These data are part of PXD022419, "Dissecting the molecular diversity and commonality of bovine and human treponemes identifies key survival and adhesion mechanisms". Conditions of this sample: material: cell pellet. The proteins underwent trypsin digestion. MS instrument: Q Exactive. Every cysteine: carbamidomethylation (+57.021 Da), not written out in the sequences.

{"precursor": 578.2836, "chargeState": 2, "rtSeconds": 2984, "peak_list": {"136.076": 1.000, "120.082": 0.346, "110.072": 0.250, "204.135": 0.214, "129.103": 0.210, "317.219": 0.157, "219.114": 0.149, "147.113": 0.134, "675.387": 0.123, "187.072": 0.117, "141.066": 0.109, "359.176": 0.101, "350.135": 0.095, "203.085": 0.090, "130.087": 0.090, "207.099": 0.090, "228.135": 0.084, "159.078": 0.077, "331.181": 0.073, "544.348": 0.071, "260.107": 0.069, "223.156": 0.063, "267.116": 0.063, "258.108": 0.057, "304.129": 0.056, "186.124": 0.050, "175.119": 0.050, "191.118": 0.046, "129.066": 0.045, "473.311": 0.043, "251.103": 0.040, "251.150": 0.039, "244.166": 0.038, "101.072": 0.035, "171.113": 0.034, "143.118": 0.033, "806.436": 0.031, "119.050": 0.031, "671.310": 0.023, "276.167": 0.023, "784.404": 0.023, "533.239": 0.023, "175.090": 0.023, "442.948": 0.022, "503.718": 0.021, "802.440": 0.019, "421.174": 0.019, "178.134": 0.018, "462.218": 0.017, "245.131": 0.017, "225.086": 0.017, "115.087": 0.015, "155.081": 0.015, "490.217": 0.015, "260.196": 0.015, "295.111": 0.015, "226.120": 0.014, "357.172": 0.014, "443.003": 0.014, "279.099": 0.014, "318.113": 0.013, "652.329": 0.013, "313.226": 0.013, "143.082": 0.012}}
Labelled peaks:
y1: 147.113
y2: 204.135
y3: 317.219
y5: 473.311
y6: 544.348
y7: 675.387
y8: 806.436
b2: 187.072
b3: 350.135
y1-H2O: 129.103
y1-NH3: 130.087
y2-H2O: 186.124
a2: 159.078
internal AG-CO: 101.072
internal AG: 129.066
internal IG-CO: 143.118
internal IG: 171.113
internal MA-CO: 175.090
internal MA: 203.085
internal AGV: 228.135
internal DY-CO: 251.103
internal MAG: 260.107
internal YM-CO: 267.116
internal DY: 279.099
internal YM: 295.111
internal MAGV: 359.176
imm. Y: 136.076
Top hit: ADYMMAGVIGK [near certain]
Elemental formula: C50H82N12O15S2; Theoretical neutral mass: 1154.5464 Da; Mass error: +5.4 ppm; Explained intensity: 63%; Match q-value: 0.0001